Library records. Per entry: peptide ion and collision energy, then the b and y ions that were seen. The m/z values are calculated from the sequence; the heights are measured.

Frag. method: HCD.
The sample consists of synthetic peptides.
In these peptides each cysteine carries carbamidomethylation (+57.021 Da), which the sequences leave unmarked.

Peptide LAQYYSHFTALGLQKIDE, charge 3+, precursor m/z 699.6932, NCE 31
[148.060,247] y1
[185.128,862] b2
[263.087,360] y2
[313.187,486] b3
[373.208,58] y6++
[376.171,57] y3
[432.206,47] b7++
[458.261,82] y8++
[476.250,73] b4
[504.266,702] y4
[505.740,21] b8++
[556.264,66] b9++
[591.783,53] b10++
[632.325,574] y5
[639.314,46] b5
[648.325,15] b11++
[676.835,23] b12++
[686.367,104] y12++
[729.883,80] y13++
[745.409,219] y6
[802.430,1000] y7
[811.415,174] y14++
[861.454,103] b15++
[863.405,74] b7
[892.946,292] y15++
[915.515,258] y8
[917.996,51] b16++
[956.976,141] y16++
[975.510,75] b17++
[986.552,206] y9
[992.494,241] y17++
[1010.473,99] b8
[1087.599,224] y10
[1111.521,157] b9
[1182.558,335] b10
[1234.668,143] y11
[1295.642,54] b11
[1352.663,141] b12
[1371.727,45] y12
[1458.759,55] y13
[1465.747,31] b13

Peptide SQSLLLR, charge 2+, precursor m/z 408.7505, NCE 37
[175.119,487] y1
[216.098,227] b2
[257.689,3] y4++
[288.203,207] y2
[303.130,40] b3
[401.287,325] y3
[514.371,224] y4
[601.403,1000] y5
[729.462,11] y6

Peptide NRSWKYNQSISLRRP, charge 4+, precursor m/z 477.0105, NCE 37
[116.071,154] y1
[271.151,178] b2
[271.182,58] y4++
[272.172,73] y2
[358.183,214] b3
[371.240,80] y6++
[414.756,234] y7++
[418.214,158] b6++
[478.785,366] y8++
[535.807,979] y9++
[544.263,384] b4
[617.339,1000] y10++
[672.358,322] b5
[681.386,159] y11++

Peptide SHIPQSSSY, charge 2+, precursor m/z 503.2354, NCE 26
[182.081,1000] y1
[225.098,202] b2
[269.113,932] y2
[282.150,54] b5++
[325.666,73] b6++
[338.182,677] b3
[356.145,98] y3
[369.182,28] b7++
[412.698,35] b8++
[435.235,14] b4
[443.177,91] y4
[563.294,306] b5
[571.236,10] y5
[650.326,219] b6
[668.289,146] y6
[737.358,398] b7
[781.373,28] y7
[824.390,521] b8

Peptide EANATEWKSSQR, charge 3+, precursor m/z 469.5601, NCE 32
[175.119,109] y1
[201.087,54] b2
[239.124,13] y4++
[303.172,167] y5++
[303.178,167] y2
[315.130,13] b3
[390.210,179] y3
[396.212,373] y6++
[460.733,149] y7++
[477.242,1000] y4
[487.215,8] b5
[511.257,480] y8++
[546.775,362] y9++
[603.797,269] y10++
[605.337,503] y5
[639.315,71] y11++
[791.416,339] y6
[920.458,123] y7
[930.432,7] b8
[1021.506,71] y8
[1092.543,9] y9

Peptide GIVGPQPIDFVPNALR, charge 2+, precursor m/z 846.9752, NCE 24
[171.113,94] b2
[175.119,72] y1
[270.181,88] b3
[288.203,43] y2
[327.203,115] b4
[552.314,321] b6
[570.336,600] y5
[571.322,227] y10++
[635.351,39] y11++
[669.404,100] y6
[683.878,451] y12++
[712.388,656] y13++
[761.922,616] y14++
[816.473,129] y7
[931.500,209] y8
[1024.546,71] b10
[1123.615,139] b11
[1141.636,1000] y10
[1269.695,73] y11
[1366.748,94] y12
[1423.769,119] y13

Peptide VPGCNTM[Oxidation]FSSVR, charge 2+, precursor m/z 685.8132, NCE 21
[175.119,38] y1
[197.128,60] b2
[448.251,31] y4
[587.753,57] y10++
[636.279,1000] y11++
[742.355,41] y6
[957.446,62] y8
[1174.498,111] y10

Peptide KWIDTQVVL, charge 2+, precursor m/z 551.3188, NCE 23
[132.102,145] y1
[231.170,291] y2
[330.239,13] y3
[386.703,85] b6++
[428.266,30] b3
[436.237,296] b7++
[485.771,114] b8++
[543.293,35] b4
[644.340,17] b5
[772.399,386] b6
[871.467,1000] b7
[970.536,248] b8

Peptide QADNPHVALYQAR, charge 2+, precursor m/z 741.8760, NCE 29
[175.119,691] y1
[200.103,148] b2
[374.215,106] y3
[429.173,92] b4
[479.267,282] y8++
[527.793,384] y9++
[537.278,94] y4
[650.362,130] y5
[721.399,1000] y6
[820.468,711] y7
[957.526,95] y8
[1054.579,580] y9
[1168.622,87] y10